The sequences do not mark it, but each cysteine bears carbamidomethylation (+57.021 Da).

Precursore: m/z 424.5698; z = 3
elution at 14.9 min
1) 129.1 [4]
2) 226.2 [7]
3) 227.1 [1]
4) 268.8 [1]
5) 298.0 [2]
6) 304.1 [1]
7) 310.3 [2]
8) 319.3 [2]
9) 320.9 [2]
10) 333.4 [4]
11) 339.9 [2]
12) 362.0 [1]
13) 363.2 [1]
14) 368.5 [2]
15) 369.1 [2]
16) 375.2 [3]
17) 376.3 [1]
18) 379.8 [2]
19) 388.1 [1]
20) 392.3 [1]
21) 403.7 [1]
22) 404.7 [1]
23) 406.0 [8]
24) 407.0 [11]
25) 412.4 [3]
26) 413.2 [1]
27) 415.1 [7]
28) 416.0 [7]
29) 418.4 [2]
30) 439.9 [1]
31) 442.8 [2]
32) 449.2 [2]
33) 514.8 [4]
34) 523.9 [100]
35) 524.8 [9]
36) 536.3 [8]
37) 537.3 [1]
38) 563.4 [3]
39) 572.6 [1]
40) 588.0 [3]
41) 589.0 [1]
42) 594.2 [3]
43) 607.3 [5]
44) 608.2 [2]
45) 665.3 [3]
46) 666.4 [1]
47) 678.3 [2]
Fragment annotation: y11^2 523.9, y5 536.3, b2 226.2, y6 607.3, y11-18^2 514.8, b7 665.3, y8^2 375.2, b12^2 563.4, b6 594.2, y12^2 588.0, y6 iso1 608.2, y4 449.2, y5 iso1 537.3, b7 iso1 666.4
Suggested sequence: PKPAEAAASSSKK - 0.99
PTMs: none | Elemental formula: C54H94N16O19 | Error: -0.4 ppm | Bond coverage: 8 of 12 | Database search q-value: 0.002 | Protein: Uncharacterized protein (CHLRE_11g478800v5, A0A2K3D8I4) | Residues: 607-619 | Organism: Chlamydomonas reinhardtii | Observed mass: 1270.688 Da

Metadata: The analysed material came from Chlamydomonas reinhardtii. Co-fractionation mass spectrometry (CF-MS) of Chlamydomonas reinhardtii native protein extracts, used to find conserved plant protein complexes. Whole-organism extract of strain UTEX 90 was separated by size exclusion and by ion exchange chromatography. An attempted nuclear extract of the cell-wall-less strain UTEX 2337 was separated by size exclusion. Each fraction was analysed by LC-MS/MS. Recorded for this sample: run type: fraction series; material: whole cells; fraction: 50. The digestion used trypsin. Note that fragmentation was by CID. Fragment m/z values are accurate only to about 0.5.